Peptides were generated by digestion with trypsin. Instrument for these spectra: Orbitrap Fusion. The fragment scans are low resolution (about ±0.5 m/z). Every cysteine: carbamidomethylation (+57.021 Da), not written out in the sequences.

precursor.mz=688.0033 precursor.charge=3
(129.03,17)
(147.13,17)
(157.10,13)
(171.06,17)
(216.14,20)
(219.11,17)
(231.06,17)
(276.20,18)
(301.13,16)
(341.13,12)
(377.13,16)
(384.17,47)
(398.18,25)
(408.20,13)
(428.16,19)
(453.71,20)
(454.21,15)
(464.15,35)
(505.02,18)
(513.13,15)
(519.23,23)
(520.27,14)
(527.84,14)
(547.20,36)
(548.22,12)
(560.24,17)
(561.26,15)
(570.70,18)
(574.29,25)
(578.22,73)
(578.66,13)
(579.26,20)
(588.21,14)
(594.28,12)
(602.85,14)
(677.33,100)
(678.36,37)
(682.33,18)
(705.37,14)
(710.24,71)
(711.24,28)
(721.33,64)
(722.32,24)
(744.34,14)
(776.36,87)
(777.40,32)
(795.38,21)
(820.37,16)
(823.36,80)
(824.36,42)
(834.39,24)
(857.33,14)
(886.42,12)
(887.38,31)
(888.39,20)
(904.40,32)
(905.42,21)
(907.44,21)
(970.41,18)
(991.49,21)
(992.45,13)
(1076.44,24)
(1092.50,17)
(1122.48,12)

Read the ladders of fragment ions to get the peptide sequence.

The neutral mass calculated from the precursor m/z 688.0033 and charge 3+ is 2060.988 Da.

y ions read from the C-terminal end; the starting point is water plus a proton (19.018):
y1 147.13: +128.11 = K/Q
y2 276.20: +129.07 = E
y3 377.13: +100.93 = T
y4 464.15: +87.02 = S
y5 578.22: +114.07 = N
y6 677.33: +99.11 = V
y7 776.36: +99.03 = V
y8 904.40: +128.04 = K/Q
y9 991.49: +87.09 = S
y10 1092.50: +101.01 = T
MH+ exceeds the last y ion by 969.50, corresponding to residues not identified by this step

b series, N-terminal residue first, counted from a proton (1.007):
b ion 384.17: +383.16 = residues not identified by this step
b ion 547.20: +163.03 = Y
b ion 710.24: +163.04 = Y
b ion 823.36: +113.12 = L/I
b ion 970.41: +147.05 = perhaps F, or M(+15.99)

Result: <gap 383.16>YYL<gap 147.05>TS(K/Q)VVNSTE(K/Q), incomplete where a mass is shown. Any L could be I.

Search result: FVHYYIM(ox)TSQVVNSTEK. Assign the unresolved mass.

383.16: FVH, 383.196 by calculation
147.05: M(ox), 147.035 by calculation
The peptide's calculated mass is 2060.988 Da.

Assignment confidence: 99%
Marked peaks: 147.13: y1; 276.20: y2; 377.13: y3; 464.15: y4; 578.22: y5; 677.33: y6; 776.36: y7; 904.40: y8; 991.49: y9; 1092.50: y10; 384.17: b3; 547.20: b4; 710.24: b5; 823.36: b6; 970.41: b7; 129.03: y1-18; 560.24: y5-18; 886.42: y8-18; 570.70: b9-18^2; 834.39: b14-18^2; 219.11: a2; 519.23: a4; 795.38: a6; 548.22: b4 13C; 678.36: y6 13C; 711.24: b5 13C; 777.40: y7 13C; 824.36: b6 13C; 905.42: y8 13C; 992.45: y9 13C